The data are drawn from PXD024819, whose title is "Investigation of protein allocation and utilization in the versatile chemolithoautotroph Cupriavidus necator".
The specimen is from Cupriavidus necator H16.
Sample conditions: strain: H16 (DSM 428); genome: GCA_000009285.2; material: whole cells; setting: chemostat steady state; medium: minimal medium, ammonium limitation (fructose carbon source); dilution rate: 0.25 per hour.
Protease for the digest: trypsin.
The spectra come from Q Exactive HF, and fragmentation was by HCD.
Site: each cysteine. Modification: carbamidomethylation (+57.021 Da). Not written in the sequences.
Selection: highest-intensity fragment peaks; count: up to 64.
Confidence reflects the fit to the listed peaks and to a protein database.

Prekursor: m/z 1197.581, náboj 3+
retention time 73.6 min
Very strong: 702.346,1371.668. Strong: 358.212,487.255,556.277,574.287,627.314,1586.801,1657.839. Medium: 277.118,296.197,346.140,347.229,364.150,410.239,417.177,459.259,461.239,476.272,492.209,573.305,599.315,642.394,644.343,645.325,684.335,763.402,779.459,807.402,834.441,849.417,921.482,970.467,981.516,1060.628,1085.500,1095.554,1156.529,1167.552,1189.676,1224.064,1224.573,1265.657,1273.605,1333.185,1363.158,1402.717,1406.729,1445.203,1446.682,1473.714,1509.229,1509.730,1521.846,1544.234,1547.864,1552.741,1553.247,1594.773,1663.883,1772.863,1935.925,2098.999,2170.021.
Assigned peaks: 347.229 (y3), 476.272 (y4), 763.402 (y7), 834.441 (y8), 981.516 (y9), 1095.554 (y10), 1265.657 (y12), 1402.717 (y13), 1586.801 (y15), 1657.839 (y16), 1772.863 (y17), 1935.925 (y18), 2098.999 (y19), 2170.021 (y20), 1224.064 (y22^2), 1273.605 (y23^2), 1371.668 (y25^2), 1445.203 (y26^2), 1473.714 (y27^2), 1509.229 (y28^2), 1552.741 (y29^2), 358.212 (b3), 487.255 (b4), 574.287 (b5), 645.325 (b6), 702.346 (b7), 849.417 (b8), 1363.158 (y25-17^2), 1544.234 (y29-17^2), 556.277 (b5-18), 627.314 (b6-18), 684.335 (b7-18), 459.259 (a4), 277.118 (internal FE), 296.197 (internal PVV), 346.140 (internal FES-18), 364.150 (internal FES), 410.239 (internal PVVN), 417.177 (internal GMVE), 573.305 (internal PVVNY), 644.343 (internal PVVNYA), 1224.573 (y22^2 isotope), 1509.730 (y28^2 isotope), 1553.247 (y29^2 isotope)
Top hit: [Delta:H(2)C(2)]-ALFESAGFPVVNYAYYDAPSHGLNFAGMVESLK
ID confidence: 90%
Calculated monoisotopic mass: 3589.7228 Da
Bonds covered: 22 of 32
Protein: Aminotransferase (tyrB1, Q0KCH9)
Taxon: Cupriavidus necator
Order not fixed by the main ion series: A1-F3, P9-V10, N12-Y13, P19-S20, G22-L23, G27-V29, S31-K33